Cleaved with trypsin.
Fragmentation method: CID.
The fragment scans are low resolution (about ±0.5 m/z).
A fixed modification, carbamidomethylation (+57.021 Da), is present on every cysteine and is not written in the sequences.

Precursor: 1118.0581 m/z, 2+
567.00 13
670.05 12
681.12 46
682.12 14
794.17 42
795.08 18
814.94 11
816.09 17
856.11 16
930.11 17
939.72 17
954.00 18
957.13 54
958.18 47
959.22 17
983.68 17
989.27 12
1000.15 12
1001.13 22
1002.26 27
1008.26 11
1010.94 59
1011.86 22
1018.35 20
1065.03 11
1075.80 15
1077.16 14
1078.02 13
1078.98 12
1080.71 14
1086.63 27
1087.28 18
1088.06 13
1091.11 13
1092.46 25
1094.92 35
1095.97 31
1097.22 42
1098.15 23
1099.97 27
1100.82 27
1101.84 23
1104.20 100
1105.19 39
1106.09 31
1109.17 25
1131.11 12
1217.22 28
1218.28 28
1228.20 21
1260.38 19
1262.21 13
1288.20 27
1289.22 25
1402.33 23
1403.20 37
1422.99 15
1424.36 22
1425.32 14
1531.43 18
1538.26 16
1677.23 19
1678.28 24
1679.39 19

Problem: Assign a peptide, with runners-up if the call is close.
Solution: TLNTGAFQNAIFYLNSFADK
P(correct): 99%

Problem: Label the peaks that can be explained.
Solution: y_5 at 567.00, y_6 at 681.12, y_7 at 794.17, y_8 at 957.13, y_9 at 1104.20, y_10 at 1217.22, y_11 at 1288.20, y_12 at 1402.33, y_17++ at 954.00, y_18++ at 1010.94, b_10 at 1018.35, b_11 at 1131.11, y_9-NH3 at 1087.28, b_8-NH3 at 816.09, b_9-NH3 at 930.11, b_10-H2O at 1000.15, b_10-NH3 at 1001.13, b_12-H2O at 1260.38, b_13-NH3 at 1424.36, y_6 iso1 at 682.12, y_7 iso1 at 795.08, y_9 iso1 at 1105.19, y_11 iso1 at 1289.22, b_13-NH3 iso1 at 1425.32

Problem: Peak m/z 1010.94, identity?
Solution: m/z 1010.94 is labelled y_18++, which refers to the last 18 residues (NTGAFQNAIFYLNSFADK), charge 2+.

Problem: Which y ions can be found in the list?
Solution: y5, y6, y7, y8, y9, y10, y11, y12, y17 and y18.

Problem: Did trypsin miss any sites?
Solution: None present.

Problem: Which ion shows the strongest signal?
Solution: The annotation at m/z 1104.20 is y_9, which stands for the last 9 residues (FYLNSFADK), charge 1+.